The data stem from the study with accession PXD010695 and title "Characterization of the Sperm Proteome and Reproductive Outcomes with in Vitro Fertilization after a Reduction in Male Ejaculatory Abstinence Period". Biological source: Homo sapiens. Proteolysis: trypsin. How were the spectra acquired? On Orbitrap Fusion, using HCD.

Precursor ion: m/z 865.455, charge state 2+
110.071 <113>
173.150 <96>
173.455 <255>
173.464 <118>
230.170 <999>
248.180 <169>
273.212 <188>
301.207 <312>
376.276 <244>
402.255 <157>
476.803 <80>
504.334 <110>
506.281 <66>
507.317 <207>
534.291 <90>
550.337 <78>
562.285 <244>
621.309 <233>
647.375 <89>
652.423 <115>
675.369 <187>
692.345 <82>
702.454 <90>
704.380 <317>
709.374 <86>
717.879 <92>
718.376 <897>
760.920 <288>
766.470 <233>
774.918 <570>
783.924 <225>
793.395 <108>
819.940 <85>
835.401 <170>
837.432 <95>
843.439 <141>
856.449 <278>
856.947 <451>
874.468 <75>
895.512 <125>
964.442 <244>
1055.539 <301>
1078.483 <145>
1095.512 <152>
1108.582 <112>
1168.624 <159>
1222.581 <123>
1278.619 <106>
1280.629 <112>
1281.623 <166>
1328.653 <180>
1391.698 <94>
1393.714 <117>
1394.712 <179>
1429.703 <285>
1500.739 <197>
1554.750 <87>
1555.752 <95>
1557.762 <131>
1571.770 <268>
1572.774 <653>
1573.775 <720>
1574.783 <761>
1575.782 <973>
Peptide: (tmt)-ATC(cam)LC(cam)ENK(tmt)IY
Probability correct: 99%
Runners-up: nothing close
Mods: a TMT 6/10/11-plex tag on the N-terminus, carbamidomethylation on C3, carbamidomethylation on C5 and a TMT 6/10/11-plex tag on K8 | Chemical formula: C69[13C]8H126N16[15N]2O22S2 | Intensity explained: 44% | Bonds covered: 9 of 9 | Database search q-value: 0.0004 | Protein's organism: Homo sapiens | Precursor neutral mass: 1728.895 Da | Stretches of unproven order: none
What each peak is:
  652.423 y(3)+ +K(tmt)IY
  766.470 y(4)+ +N
  895.512 y(5)+ +E
  1055.539 y(6)+ +C(cam)
  1168.624 y(7)+ +L
  1328.653 y(8)+ +C(cam)
  1429.703 y(9)+ +T
  301.207 b(1)+ +(tmt)-A
  402.255 b(2)+ +T
  562.285 b(3)+ +C(cam)
  675.369 b(4)+ +L
  835.401 b(5)+ +C(cam)
  964.442 b(6)+ +E
  1078.483 b(7)+ +N
  718.376 b(8)++ +K(tmt)
  774.918 b(9)++ +I
  709.374 b(8)-H2O++
  273.212 a(1)+
  534.291 a(3)+
  647.375 a(4)+
  856.449 precursor-H2O++
  856.947 precursor-NH3++
  230.170 whole tag